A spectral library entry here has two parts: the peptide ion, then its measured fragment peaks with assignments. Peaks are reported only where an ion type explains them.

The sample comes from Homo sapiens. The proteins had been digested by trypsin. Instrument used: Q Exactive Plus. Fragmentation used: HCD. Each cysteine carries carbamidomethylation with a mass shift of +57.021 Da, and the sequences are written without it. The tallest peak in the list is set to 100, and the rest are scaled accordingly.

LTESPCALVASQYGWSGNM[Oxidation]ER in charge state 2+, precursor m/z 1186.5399
175.119 22 y1
197.130 20 b2-H2O
215.138 22 b2
329.127 73 int(PCA)
436.179 17 int(SQYG)
442.210 50 int(PCAL)
541.282 28 int(PCALV)
741.328 32 b7-H2O
759.338 20 b7
888.392 39 y8-CH4SO
895.371 20 y7
952.391 63 y8
1051.449 29 y9-CH4SO
1115.452 35 y9
1266.538 51 y11-CH4SO
1330.531 67 y11
1401.594 100 y12
1436.643 31 y13-CH4SO
1437.653 31 y13-CH4SO+i
1500.651 40 y13
1613.729 36 y14
Conf.: secure

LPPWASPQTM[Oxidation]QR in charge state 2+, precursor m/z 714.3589
101.072 6 imm. Q
159.091 13 imm. W
175.119 18 y1
183.149 67 a2
211.144 36 b2
308.196 8 b3
355.175 13 int(PWA)
381.193 8 int(PPW)
442.209 4 int(PWAS)
452.230 19 int(PPWA)
466.279 7 a4
494.279 4 b4
539.263 13 int(PPWAS)
551.259 3 y4
577.289 17 y10-CH4SO²⁺
609.290 20 y10²⁺
625.817 65 y11-CH4SO²⁺
657.816 72 y11²⁺
712.374 27 y6-CH4SO
776.371 33 y6
799.403 33 y7-CH4SO
863.406 34 y7
870.445 28 y8-CH4SO
934.444 38 y8
1056.523 18 y9-CH4SO
1120.509 14 y9
1153.575 100 y10-CH4SO
1217.576 59 y10
Conf.: secure

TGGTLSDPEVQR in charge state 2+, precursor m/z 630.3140
102.055 5 imm. E
131.081 6 a2
141.066 3 b2-H2O
159.076 15 b2
175.119 9 y1
183.113 12 int(LS-H2O)
187.144 6 int(TL-CO)
198.087 4 b3-H2O
201.123 2 int(LS)
215.139 5 int(TL)
216.098 13 b3
227.102 2 int(PE)
289.150 3 a4
299.134 17 b4-H2O
303.177 5 y2
317.145 10 b4
402.243 9 y3
412.219 6 b5-H2O
430.229 3 b5
611.315 4 y5-NH3
628.340 100 y5
743.367 10 y6
830.399 32 y7
943.483 14 y8
1044.532 3 y9
1101.554 3 y10
Conf.: secure

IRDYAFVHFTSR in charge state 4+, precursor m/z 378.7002
110.072 72 imm. H
112.087 5 imm. R-NH3
120.081 100 imm. F
136.076 55 imm. Y
158.093 5 y1-NH3
175.119 22 y1
191.118 8 int(AF-CO)
193.114 4 b3²⁺
209.139 5 int(VH-CO)
219.113 9 int(AF)
237.134 15 int(VH)
245.125 5 y2-NH3
253.165 16 b2-NH3
257.138 8 int(HF-CO)
270.192 6 b2
272.135 5 int(RD)
285.135 12 int(HF)
315.160 4 y5-H2O²⁺
324.167 66 y5²⁺
363.199 21 y3
373.700 12 y6²⁺
384.202 7 int(FVH)
385.219 51 b3
447.235 8 y7²⁺
493.240 4 y4-NH3
506.236 4 int(RDYA)
510.267 75 y4
520.288 17 a4
548.281 27 b4
591.325 6 a5
619.321 8 b5
647.325 45 y5
746.391 6 y6
Conf.: secure

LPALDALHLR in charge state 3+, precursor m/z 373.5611
110.072 49 imm. H
175.119 100 y1
183.149 22 a2
213.136 26 y3²⁺
261.159 41 y4-NH3²⁺
288.203 32 y2
419.252 22 y7²⁺
425.261 56 y3
538.343 35 y4
609.386 42 y5
724.411 71 y6
837.490 29 y7
Conf.: secure